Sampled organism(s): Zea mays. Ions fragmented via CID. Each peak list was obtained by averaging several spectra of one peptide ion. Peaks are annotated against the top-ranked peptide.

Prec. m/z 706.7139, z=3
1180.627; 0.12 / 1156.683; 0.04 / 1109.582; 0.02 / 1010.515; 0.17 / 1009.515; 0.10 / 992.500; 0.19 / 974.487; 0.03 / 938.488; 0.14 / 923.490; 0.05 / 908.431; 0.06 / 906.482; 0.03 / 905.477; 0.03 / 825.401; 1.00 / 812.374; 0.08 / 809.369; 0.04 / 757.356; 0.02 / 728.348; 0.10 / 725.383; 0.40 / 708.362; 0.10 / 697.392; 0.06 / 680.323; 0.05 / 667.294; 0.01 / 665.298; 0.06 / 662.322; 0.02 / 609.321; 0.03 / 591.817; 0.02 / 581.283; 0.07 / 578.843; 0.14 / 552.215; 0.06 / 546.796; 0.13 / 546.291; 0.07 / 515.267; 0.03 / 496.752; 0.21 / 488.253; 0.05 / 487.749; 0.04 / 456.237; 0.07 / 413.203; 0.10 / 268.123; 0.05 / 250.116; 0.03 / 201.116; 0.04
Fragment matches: 581.283 = y5+, 728.348 = y6+, 825.401 = y7+, 413.203 = y7++, 938.488 = y8+, 1009.515 = y9+, 725.383 = b7+, 923.490 = b9+, 1010.515 = b10+, 1109.582 = b11+, 1180.627 = b12+, 496.752 = y9-NH3++, 546.291 = y10-NH3++, 905.477 = b9-H2O+, 992.500 = b10-H2O+, 697.392 = a7+, 456.237 = int(PTSVA)
Top hit: VPSWVGVPTSVAIPFGTFEK (0.90)
PTMs: none
Monoisotopic mass: 2117.1197 Da
Matched intensity: 71%
Order not shown by the fragments: V1-V7, P8-T9, G16-K20